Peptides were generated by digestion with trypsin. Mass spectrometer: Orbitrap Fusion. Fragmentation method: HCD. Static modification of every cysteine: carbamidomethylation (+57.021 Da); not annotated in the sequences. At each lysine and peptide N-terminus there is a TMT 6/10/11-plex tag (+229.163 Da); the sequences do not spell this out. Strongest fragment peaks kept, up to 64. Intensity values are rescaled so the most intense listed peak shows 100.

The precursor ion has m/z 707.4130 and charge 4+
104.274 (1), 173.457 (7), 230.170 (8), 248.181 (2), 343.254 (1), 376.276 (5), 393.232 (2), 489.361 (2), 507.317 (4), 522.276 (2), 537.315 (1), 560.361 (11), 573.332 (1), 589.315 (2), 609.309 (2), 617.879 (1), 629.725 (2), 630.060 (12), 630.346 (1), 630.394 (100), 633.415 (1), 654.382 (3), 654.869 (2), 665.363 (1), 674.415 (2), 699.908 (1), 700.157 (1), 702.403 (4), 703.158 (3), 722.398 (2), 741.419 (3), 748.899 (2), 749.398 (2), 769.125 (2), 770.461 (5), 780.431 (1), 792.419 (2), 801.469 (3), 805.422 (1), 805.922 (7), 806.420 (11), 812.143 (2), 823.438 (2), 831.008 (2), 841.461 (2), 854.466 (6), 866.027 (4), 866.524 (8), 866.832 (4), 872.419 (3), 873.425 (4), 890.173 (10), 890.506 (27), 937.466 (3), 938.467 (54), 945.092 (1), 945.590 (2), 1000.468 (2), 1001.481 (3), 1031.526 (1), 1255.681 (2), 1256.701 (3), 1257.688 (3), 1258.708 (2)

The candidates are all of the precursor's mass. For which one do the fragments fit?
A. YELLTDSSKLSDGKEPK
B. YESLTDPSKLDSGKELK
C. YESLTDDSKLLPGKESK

Choice B (YESLTDPSKLDSGKELK).

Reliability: almost certain, 99%
Fragment annotation: 376.276 y(1) | 489.361 y(2) | 560.361 y(6)++ | 617.879 y(7)++ | 674.415 y(8)++ | 945.092 y(11)++ | 630.394 y(11)+++ | 769.125 y(15)+++ | 812.143 y(16)+++ | 393.232 b(1) | 522.276 b(2) | 609.309 b(3) | 722.398 b(4) | 823.438 b(5) | 938.467 b(6) | 854.466 b(11)++ | 805.422 b(5)-H2O | 703.158 parent-NH3++++ | 770.461 int. PSKLD | 230.170 intact tag | 945.590 y(11)++ iso1